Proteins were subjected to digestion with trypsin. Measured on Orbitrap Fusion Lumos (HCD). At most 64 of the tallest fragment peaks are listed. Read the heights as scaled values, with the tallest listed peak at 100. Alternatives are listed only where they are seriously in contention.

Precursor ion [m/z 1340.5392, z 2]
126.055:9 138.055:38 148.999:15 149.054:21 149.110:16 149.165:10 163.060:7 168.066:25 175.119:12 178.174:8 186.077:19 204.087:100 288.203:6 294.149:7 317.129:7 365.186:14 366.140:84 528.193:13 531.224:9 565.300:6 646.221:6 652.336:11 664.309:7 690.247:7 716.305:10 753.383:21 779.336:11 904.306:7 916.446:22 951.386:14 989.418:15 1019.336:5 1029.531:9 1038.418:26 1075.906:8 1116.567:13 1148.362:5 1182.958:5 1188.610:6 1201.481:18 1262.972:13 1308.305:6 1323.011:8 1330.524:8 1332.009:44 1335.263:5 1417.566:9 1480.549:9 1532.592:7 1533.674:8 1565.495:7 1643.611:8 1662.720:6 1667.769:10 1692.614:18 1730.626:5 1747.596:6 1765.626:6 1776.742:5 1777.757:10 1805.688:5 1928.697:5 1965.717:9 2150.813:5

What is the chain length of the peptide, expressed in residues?
It has 23 residues.

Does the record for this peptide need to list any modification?
Yes, the peptide is modified: oxidation on M22.

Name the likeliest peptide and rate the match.
#1 EEEEEEEDEDDDASLYTSSLAM(ox)K (confidence 0.99)

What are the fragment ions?
294.149 is y2; 365.186 is y3; 565.300 is y5; 652.336 is y6; 753.383 is y7; 916.446 is y8; 1029.531 is y9; 1116.567 is y10; 1776.742 is y16; 646.221 is b5; 904.306 is b7; 1019.336 is b8; 1332.009 is prec-NH3++; 1777.757 is y16 M+1

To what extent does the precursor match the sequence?
The calculated m/z is 1340.5267, so the error is +9.3 ppm.

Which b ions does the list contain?
b5, b7 and b8.